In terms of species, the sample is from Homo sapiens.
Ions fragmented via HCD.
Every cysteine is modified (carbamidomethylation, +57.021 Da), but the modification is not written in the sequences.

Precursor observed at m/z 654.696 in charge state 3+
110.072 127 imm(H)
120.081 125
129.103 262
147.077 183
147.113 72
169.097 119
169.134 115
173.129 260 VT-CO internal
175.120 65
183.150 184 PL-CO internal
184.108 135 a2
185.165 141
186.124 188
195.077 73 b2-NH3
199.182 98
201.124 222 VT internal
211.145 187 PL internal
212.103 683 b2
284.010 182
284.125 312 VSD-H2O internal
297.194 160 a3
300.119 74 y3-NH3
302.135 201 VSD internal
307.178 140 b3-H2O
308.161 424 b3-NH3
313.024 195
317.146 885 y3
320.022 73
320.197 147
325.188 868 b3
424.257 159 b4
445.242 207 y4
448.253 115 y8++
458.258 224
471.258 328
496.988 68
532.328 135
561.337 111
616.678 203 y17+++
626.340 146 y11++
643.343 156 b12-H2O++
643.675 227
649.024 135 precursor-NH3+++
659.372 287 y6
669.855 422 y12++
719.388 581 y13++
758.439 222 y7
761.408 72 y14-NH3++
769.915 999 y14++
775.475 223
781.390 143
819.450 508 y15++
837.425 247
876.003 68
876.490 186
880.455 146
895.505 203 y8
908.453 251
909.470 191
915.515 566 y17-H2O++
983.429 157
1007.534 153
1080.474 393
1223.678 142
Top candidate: NPLVTVSDLQHVTLKPNS
P(correct): 0.99
Formula: C86H144N24O28; Theoretical neutral mass: 1961.0582 Da; Matched intensity: 65%; Bonds covered: 12 of 17; Protein match: Proline-rich protein 11 (PRR11, Q96HE9); Location: 257-274; Organism: Homo sapiens; Precursor neutral mass: 1961.066 Da; Stretches of unproven order: D8-Q10, T13-L14, P16-S18